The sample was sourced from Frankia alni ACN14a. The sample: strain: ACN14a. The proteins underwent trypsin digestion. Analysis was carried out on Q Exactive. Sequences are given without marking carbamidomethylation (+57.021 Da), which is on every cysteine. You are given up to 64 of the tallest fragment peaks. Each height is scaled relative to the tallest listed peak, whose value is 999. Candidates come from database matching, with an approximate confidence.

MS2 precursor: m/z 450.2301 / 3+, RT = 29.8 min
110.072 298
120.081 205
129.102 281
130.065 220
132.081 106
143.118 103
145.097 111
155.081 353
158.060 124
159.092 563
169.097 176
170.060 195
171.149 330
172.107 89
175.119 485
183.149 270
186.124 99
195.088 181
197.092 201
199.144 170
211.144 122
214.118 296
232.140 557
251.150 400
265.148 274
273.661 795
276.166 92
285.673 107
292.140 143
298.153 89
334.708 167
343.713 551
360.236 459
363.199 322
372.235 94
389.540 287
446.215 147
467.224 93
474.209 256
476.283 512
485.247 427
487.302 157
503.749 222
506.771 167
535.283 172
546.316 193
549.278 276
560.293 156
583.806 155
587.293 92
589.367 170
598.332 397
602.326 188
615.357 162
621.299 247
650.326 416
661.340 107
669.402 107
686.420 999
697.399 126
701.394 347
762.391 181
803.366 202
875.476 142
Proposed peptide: (-17.03)-QAPGHLTDWKGR (0.99)
Theoretical neutral mass: 1347.6684 Da; Backbone bonds with an ion: 10 of 11; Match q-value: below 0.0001; Protein match: Phosphoenolpyruvate carboxykinase [GTP] (pckG, Q0RCJ7); Organism: Frankia alni; Observed mass: 1347.668 Da; Order not shown by the fragments: Q1-A2
Peak identities: 110.072 -> imm. H; 155.081 -> a2; 159.092 -> imm. W; 172.107 -> y3-NH3^2; 175.119 -> y1; 232.140 -> y2; 265.148 -> y4-NH3^2; 273.661 -> y4^2; 292.140 -> internal PGH; 360.236 -> y3; 389.540 -> y10^3; 446.215 -> a5; 467.224 -> internal HLTD; 474.209 -> b5; 506.771 -> y8^2; 535.283 -> y9^2; 546.316 -> y4; 583.806 -> y10^2; 587.293 -> b6; 621.299 -> internal PGHLTD; 661.340 -> y5; 762.391 -> y6; 803.366 -> b8; 875.476 -> y7
Likely also present: ARQELVTWSTR, charge 3, m/z 449.58; its peaks: 276.166 -> y2; 363.199 -> y3; 485.247 -> b4; 549.278 -> y4; 598.332 -> b5; 650.326 -> y5; 697.399 -> b6